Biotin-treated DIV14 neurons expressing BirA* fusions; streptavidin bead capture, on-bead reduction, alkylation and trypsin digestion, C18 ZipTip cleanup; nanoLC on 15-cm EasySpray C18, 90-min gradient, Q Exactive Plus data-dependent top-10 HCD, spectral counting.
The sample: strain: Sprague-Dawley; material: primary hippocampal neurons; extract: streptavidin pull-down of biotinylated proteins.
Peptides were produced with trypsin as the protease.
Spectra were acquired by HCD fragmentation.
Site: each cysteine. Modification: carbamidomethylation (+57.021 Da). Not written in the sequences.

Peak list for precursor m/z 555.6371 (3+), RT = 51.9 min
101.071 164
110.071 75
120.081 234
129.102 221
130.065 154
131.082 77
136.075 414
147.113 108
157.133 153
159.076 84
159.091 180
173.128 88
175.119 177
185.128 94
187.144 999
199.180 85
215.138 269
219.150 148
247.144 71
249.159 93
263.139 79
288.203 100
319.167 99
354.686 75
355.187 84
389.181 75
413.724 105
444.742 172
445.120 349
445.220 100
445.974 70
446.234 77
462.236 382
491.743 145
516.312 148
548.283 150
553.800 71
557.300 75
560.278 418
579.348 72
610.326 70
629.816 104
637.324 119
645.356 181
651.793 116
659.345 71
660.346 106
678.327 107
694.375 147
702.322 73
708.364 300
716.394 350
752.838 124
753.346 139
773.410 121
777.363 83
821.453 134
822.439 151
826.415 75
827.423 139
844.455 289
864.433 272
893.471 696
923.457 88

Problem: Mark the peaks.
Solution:
  175.119 y1
  288.203 y2
  516.312 y4
  645.356 y5
  716.394 y6
  844.455 y7
  637.324 b6
  319.167 b6 2+
  708.364 b7
  354.686 b7 2+
  821.453 b8
  827.423 y7-NH3
  413.724 y7-H2O 2+
  101.071 imm Q

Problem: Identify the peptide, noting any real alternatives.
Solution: KPGEPQALQAEEVLR
How sure: very high, 99%
Lower-ranked matches: none in contention
Another precursor seems to contribute: TIAQDYGVLK (2+), giving y1 147.113, b2 215.138, y5 579.348, y6 694.375, y7 822.439, y8 893.471